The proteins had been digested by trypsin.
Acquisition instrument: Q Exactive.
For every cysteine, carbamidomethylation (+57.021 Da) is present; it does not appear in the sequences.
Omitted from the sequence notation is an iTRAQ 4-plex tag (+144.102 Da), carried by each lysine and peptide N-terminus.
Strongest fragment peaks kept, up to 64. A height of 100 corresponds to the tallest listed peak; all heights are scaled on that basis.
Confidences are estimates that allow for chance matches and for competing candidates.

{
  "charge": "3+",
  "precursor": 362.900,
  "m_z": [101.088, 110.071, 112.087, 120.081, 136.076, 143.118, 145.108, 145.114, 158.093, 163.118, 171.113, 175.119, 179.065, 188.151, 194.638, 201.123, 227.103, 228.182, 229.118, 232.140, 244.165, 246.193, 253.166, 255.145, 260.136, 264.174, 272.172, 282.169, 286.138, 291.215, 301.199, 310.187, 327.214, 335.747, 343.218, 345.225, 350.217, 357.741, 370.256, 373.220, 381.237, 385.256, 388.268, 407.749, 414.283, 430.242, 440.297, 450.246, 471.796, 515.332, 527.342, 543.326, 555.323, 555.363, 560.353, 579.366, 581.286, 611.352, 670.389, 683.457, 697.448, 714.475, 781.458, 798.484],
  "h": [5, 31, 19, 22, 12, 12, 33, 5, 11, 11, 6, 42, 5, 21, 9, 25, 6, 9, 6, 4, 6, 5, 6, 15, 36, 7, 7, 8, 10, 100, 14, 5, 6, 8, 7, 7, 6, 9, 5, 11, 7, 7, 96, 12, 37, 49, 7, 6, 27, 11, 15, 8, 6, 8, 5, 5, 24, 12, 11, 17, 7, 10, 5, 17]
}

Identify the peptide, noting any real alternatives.
DLGLRPK
Match confidence: 99%
Other candidates: n/a

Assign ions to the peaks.
y1+ (291.22); y2+ (388.27); b3+ (430.24); y6++ (414.28); b1+ (260.14); cleaved tag (145.11); imm. R-NH3 (112.09); y3-NH3+ (527.34); LG-CO internal (143.12); b2+ (373.22); a4+ (515.33); y5+ (714.48); y2++ (194.64); y5++ (357.74); b4+ (543.33); y5-NH3+ (697.45); a2+ (345.23); y3-NH3++ (264.17); LGLR internal (440.30); LG internal (171.11); GLR internal (327.21); b5++ (350.22); y2-H2O+ (370.26); a1+ (232.14)

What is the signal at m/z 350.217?
At m/z 350.217: b5++, corresponding to the first 5 residues (DLGLR), charge 2+.